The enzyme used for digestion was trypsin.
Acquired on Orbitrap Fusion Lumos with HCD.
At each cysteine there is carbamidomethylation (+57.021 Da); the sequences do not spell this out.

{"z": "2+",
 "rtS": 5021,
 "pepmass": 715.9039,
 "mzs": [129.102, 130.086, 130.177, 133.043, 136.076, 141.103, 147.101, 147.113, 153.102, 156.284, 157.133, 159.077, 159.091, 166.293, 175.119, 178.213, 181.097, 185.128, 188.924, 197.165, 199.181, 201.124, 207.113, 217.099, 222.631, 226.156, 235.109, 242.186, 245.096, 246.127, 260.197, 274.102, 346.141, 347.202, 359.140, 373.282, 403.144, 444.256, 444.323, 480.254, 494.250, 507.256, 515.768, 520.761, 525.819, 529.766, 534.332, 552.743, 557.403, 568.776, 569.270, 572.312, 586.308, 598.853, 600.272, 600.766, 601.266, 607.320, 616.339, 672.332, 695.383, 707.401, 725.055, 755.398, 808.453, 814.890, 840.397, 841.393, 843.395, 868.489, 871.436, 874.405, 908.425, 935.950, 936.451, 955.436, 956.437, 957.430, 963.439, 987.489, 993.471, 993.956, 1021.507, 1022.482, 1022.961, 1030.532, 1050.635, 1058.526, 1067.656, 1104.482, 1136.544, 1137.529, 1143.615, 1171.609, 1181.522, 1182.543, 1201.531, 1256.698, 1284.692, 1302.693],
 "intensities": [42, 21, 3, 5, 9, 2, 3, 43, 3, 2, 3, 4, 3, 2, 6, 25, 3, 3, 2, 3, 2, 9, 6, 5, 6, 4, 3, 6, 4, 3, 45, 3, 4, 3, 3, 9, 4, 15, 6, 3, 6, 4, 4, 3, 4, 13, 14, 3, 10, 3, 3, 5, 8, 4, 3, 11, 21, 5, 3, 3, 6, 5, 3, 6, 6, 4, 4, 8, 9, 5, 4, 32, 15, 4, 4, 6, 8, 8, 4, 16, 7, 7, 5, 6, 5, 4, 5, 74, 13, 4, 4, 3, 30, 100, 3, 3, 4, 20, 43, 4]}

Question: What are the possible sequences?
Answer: FSEPARADIALLK
ID confidence: near certain, 99%
Other contenders: none close

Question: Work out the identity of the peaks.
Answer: y1-H2O (129.102), y1-NH3 (130.086), y1 (147.113), int(IA-CO) (157.133), int(IA) (185.128), a2 (207.113), b2-H2O (217.099), b2 (235.109), y2-H2O (242.186), y2 (260.197), b3-H2O (346.141), y3 (373.282), y4 (444.323), b9²⁺ (494.250), b10-H2O²⁺ (520.761), y10-NH3²⁺ (525.819), b10²⁺ (529.766), y10²⁺ (534.332), y5 (557.403), b11²⁺ (586.308), y11²⁺ (598.853), b8 (874.405), b9 (987.489), a10 (1030.532), y10-NH3 (1050.635), b10 (1058.526), y10 (1067.656), a11 (1143.615), b11 (1171.609), a12 (1256.698), b12 (1284.692)

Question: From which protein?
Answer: Plasminogen (PLG, P12545), residues 658 to 670.

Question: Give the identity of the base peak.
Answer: What appears at m/z 1171.609 is b11, namely the first 11 residues (FSEPARADIAL), charge 1+.